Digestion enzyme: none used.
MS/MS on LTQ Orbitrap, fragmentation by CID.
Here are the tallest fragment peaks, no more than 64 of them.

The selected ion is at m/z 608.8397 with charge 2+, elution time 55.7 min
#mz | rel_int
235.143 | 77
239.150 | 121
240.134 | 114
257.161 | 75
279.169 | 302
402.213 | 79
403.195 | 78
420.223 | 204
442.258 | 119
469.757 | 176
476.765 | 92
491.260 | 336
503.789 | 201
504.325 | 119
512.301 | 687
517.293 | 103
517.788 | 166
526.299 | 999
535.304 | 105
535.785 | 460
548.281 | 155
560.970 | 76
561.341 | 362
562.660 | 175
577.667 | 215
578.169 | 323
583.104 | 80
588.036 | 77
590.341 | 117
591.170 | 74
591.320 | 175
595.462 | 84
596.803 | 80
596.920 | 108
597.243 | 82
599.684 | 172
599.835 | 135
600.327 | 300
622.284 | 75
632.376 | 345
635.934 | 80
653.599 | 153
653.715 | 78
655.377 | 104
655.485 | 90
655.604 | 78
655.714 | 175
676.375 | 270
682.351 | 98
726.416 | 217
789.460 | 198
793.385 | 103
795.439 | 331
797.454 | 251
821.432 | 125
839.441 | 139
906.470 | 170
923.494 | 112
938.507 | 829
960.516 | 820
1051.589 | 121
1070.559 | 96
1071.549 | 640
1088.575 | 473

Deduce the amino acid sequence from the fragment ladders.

Charge 2+ and m/z 608.8397 put the neutral mass of the precursor at 1215.665 Da.

Start at 19.018 (water plus a proton) and follow the y series from the C-terminus:
y2 279.169: +260.151 = a gap that fits F + L/I (order open)
y ion 726.416: +447.247 = an unassigned stretch
y ion 797.454: +71.038 = A
y ion 960.516: +163.062 = Y
y ion 1088.575: +128.059 = Q
Remaining mass between the last y ion and MH+: 128.10 = K

b ions: N-terminus first, starting mass one proton (1.007):
b2 257.161: +256.154 = a gap that fits K + Q (order open)
b3 420.223: +163.062 = Y
b4 491.260: +71.037 = A
b5 548.281: +57.021 = G
b6 676.375: +128.094 = K
b7 839.441: +163.066 = Y
b8 938.507: +99.066 = V
b9 1051.589: +113.082 = L/I
Spacing between the final b ion and MH+ minus water: 147.07 = F

The peptide in the match is KQYAGKYVLF, at 1215.665 Da by calculation. The ladders do not distinguish L from I.

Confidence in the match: confident
Peaks accounted for: 239.150 -> b2-H2O, 240.134 -> b2-NH3, 257.161 -> b2, 279.169 -> y2, 402.213 -> b3-H2O, 403.195 -> b3-NH3, 420.223 -> b3, 469.757 -> b8++, 491.260 -> b4, 517.293 -> b9-H2O++, 517.788 -> b9-NH3++, 526.299 -> b9++, 548.281 -> b5, 599.835 -> p-H2O++, 600.327 -> p-NH3++, 676.375 -> b6, 726.416 -> y6, 797.454 -> y7, 821.432 -> b7-H2O, 839.441 -> b7, 938.507 -> b8, 960.516 -> y8, 1051.589 -> b9, 1071.549 -> y9-NH3, 1088.575 -> y9